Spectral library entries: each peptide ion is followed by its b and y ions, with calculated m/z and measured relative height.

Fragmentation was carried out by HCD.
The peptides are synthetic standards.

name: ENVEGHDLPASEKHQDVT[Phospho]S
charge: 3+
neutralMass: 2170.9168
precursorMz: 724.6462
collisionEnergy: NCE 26
mass_to_charge: [1278.56, 1110.45, 1062.49, 964.92, 943.44, 915.39, 894.40, 893.90, 850.87, 836.39, 822.36, 781.31, 772.36, 766.28, 696.31, 666.28, 639.77, 531.75, 472.20, 447.69, 386.13, 343.16, 287.06, 244.09, 106.05]
y: [100, 100, 70, 260, 1000, 310, 680, 390, 310, 130, 90, 170, 190, 80, 210, 150, 150, 70, 70, 50, 90, 270, 230, 580, 40]
ion: ["b12", "y9", "b10", "y17 2+", "b17 2+", "y16 2+", "b8", "b16 2+", "y15 2+", "b15 2+", "y14 2+", "b7", "b14 2+", "y6", "y12 2+", "b6", "y11 2+", "b10 2+", "b4", "y7 2+", "y3", "b3", "y2", "b2", "y1"]

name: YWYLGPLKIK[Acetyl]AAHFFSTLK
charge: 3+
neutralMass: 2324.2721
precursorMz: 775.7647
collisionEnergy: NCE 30
mass_to_charge: [1304.74, 1191.65, 1081.61, 1021.55, 988.57, 950.51, 907.04, 879.47, 850.50, 821.99, 742.41, 716.92, 626.30, 596.33, 595.34, 513.21, 448.28, 440.24, 350.15, 260.20, 147.11]
y: [100, 120, 130, 90, 1000, 60, 570, 50, 870, 260, 80, 70, 20, 20, 50, 260, 30, 20, 740, 30, 70]
ion: ["b10", "y10", "y18 2+", "b8", "y17 2+", "y8", "y16 2+", "y7", "y15 2+", "y14 2+", "y6", "y12 2+", "b4", "y10 2+", "y5", "b3", "y4", "y7 2+", "b2", "y2", "y1"]

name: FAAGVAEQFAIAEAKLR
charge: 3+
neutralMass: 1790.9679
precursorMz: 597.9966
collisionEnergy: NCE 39
mass_to_charge: [1346.74, 1275.71, 1146.66, 1018.60, 871.54, 800.50, 774.38, 687.41, 673.88, 646.32, 638.36, 616.38, 573.84, 517.28, 509.81, 487.34, 446.24, 436.27, 416.30, 400.75, 347.17, 290.15, 288.20, 219.11, 175.12]
y: [148, 193, 295, 727, 909, 716, 45, 1000, 34, 34, 23, 307, 23, 34, 45, 409, 57, 34, 91, 34, 170, 136, 114, 841, 432]
ion: ["y12", "y11", "y10", "y9", "y8", "y7", "b8", "y6", "y12 2+", "b7", "y11 2+", "y5", "y10 2+", "b6", "y9 2+", "y4", "b5", "y8 2+", "y3", "y7 2+", "b4", "b3", "y2", "b2", "y1"]

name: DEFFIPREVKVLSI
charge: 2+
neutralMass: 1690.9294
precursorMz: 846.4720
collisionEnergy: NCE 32
mass_to_charge: [1300.80, 1261.66, 1153.73, 1133.56, 1040.65, 1034.49, 788.96, 780.92, 737.41, 724.44, 680.87, 652.30, 650.90, 631.33, 577.37, 559.38, 539.21, 520.83, 392.15, 332.22, 245.08, 219.13, 132.10]
y: [10, 60, 40, 70, 200, 30, 10, 20, 90, 70, 240, 50, 20, 10, 10, 20, 330, 30, 1000, 60, 890, 340, 50]
ion: ["y11", "b10", "y10", "b9", "y9", "b8", "y13 2+", "b13 2+", "b12 2+", "y12 2+", "b11 2+", "b5", "y11 2+", "b10 2+", "y10 2+", "y5", "b4", "y9 2+", "b3", "y3", "b2", "y2", "y1"]

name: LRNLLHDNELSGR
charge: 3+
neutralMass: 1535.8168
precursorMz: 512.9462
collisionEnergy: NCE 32
mass_to_charge: [927.43, 862.49, 790.37, 747.46, 675.34, 634.32, 610.40, 609.83, 561.30, 553.29, 520.76, 497.32, 488.77, 464.22, 432.26, 431.75, 384.24, 374.23, 319.17, 270.19, 249.16, 232.14, 175.12]
y: [140, 30, 720, 60, 530, 50, 1000, 40, 230, 270, 30, 320, 200, 370, 550, 460, 100, 260, 210, 30, 20, 30, 80]
ion: ["y8", "b7", "y7", "b6", "y6", "y11 2+", "b5", "b10 2+", "y5", "b9 2+", "y9 2+", "b4", "b8 2+", "y8 2+", "y4", "b7 2+", "b3", "b6 2+", "y3", "b2", "b4 2+", "y2", "y1"]

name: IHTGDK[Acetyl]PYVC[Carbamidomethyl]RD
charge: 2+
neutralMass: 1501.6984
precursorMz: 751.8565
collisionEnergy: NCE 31
mass_to_charge: [1252.56, 1151.52, 1094.49, 979.47, 809.36, 695.31, 694.35, 524.25, 450.18, 352.20, 251.15]
y: [1000, 390, 80, 350, 360, 470, 80, 30, 50, 150, 800]
ion: ["y10", "y9", "y8", "y7", "y6", "y11 2+", "b6", "b5", "y3", "b3", "b2"]

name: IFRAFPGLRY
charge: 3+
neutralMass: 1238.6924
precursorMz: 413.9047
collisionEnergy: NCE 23
mass_to_charge: [789.44, 635.37, 605.34, 563.81, 529.82, 508.29, 490.28, 488.30, 451.27, 417.26, 395.22, 376.71, 366.71, 338.18, 318.19, 303.17, 261.16, 244.65]
y: [10, 630, 860, 1000, 20, 450, 160, 70, 80, 30, 20, 10, 60, 20, 110, 990, 10, 10]
ion: ["b7", "b5", "y5", "y9 2+", "b9 2+", "y4", "y8 2+", "b4", "y3", "b3", "b7 2+", "y6 2+", "b6 2+", "y2", "b5 2+", "y5 2+", "b2", "b4 2+"]

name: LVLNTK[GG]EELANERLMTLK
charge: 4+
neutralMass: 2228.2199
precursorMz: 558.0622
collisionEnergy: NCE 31
mass_to_charge: [1075.59, 1004.56, 952.50, 895.48, 844.95, 723.88, 706.05, 673.03, 670.36, 659.36, 635.34, 623.67, 597.32, 594.84, 563.64, 541.33, 538.30, 502.78, 492.29, 445.76, 440.29, 361.24, 326.24, 260.20, 213.16, 147.11]
y: [40, 30, 350, 560, 300, 990, 180, 1000, 30, 520, 590, 60, 500, 390, 60, 50, 340, 110, 20, 20, 20, 60, 40, 90, 720, 290]
ion: ["y9", "y8", "y15 2+", "y14 2+", "y13 2+", "y12 2+", "y17 3+", "y16 3+", "b11 2+", "y11 2+", "y15 3+", "b15 3+", "y14 3+", "y10 2+", "y13 3+", "b5", "y9 2+", "y8 2+", "y4", "y7 2+", "b4", "y3", "b3", "y2", "b2", "y1"]

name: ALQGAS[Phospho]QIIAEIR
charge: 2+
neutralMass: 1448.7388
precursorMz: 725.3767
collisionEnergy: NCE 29
mass_to_charge: [1137.57, 1009.51, 849.39, 842.51, 714.45, 689.86, 633.32, 601.37, 488.28, 441.25, 417.25, 370.21, 313.19, 288.20, 185.13, 175.12]
y: [790, 300, 70, 160, 300, 80, 430, 950, 1000, 110, 350, 90, 380, 480, 320, 240]
ion: ["y10", "y8", "b8", "y7", "y6", "y12 2+", "y11 2+", "y5", "y4", "b5", "y3", "b4", "b3", "y2", "b2", "y1"]

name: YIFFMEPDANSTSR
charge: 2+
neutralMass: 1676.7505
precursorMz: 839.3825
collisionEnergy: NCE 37
mass_to_charge: [1401.61, 1254.54, 1107.47, 976.43, 847.39, 831.37, 750.34, 635.31, 564.27, 450.23, 424.22, 363.20, 277.15, 262.15, 175.12]
y: [160, 210, 330, 270, 1000, 10, 60, 620, 50, 50, 150, 40, 510, 30, 90]
ion: ["y12", "y11", "y10", "y9", "y8", "b6", "y7", "y6", "y5", "y4", "b3", "y3", "b2", "y2", "y1"]

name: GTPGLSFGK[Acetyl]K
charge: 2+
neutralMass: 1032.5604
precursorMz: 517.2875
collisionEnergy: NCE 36
mass_to_charge: [875.50, 778.45, 721.42, 608.34, 521.31, 438.25, 374.24, 317.22, 313.15, 159.08, 147.11]
y: [320, 1000, 340, 720, 320, 890, 310, 140, 20, 120, 110]
ion: ["y8", "y7", "y6", "y5", "y4", "y8 2+", "y3", "y2", "b4", "b2", "y1"]

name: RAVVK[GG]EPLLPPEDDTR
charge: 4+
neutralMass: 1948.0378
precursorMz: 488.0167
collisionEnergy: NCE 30
mass_to_charge: [1007.60, 829.37, 797.46, 732.32, 668.42, 635.26, 609.37, 560.85, 506.22, 504.30, 447.76, 426.28, 415.19, 399.24, 391.19, 366.66, 334.71, 327.21, 276.17, 175.12]
y: [60, 410, 280, 1000, 80, 250, 40, 650, 320, 530, 110, 340, 850, 80, 130, 180, 20, 140, 630, 100]
ion: ["b8", "y7", "b6", "y6", "b5", "y5", "b10 2+", "b9 2+", "y4", "b8 2+", "b7 2+", "b4", "y7 2+", "b6 2+", "y3", "y6 2+", "b5 2+", "b3", "y2", "y1"]

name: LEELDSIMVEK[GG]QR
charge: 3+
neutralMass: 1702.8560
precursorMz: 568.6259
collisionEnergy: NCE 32
mass_to_charge: [1219.61, 1104.58, 1017.55, 904.47, 800.40, 773.43, 731.37, 687.32, 674.36, 600.29, 545.32, 452.74, 387.22, 372.18, 303.18, 243.13, 175.12]
y: [100, 80, 60, 740, 60, 610, 1000, 80, 690, 50, 270, 30, 50, 110, 100, 350, 150]
ion: ["y9", "y8", "y7", "y6", "b7", "y5", "y11 2+", "b6", "y4", "b5", "y3", "y6 2+", "y5 2+", "b3", "y2", "b2", "y1"]

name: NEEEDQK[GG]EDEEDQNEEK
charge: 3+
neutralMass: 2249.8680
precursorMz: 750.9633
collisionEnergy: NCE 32
mass_to_charge: [1506.62, 1264.48, 1135.44, 1020.41, 1004.40, 891.37, 875.36, 762.33, 753.81, 745.28, 647.30, 519.24, 502.18, 405.20, 373.14, 276.16, 244.09, 147.11]
y: [140, 730, 780, 370, 150, 590, 170, 570, 160, 280, 480, 390, 140, 120, 460, 300, 1000, 200]
ion: ["y11", "y10", "y9", "y8", "y15 2+", "y7", "y13 2+", "y6", "y11 2+", "b11 2+", "y5", "y4", "b4", "y3", "b3", "y2", "b2", "y1"]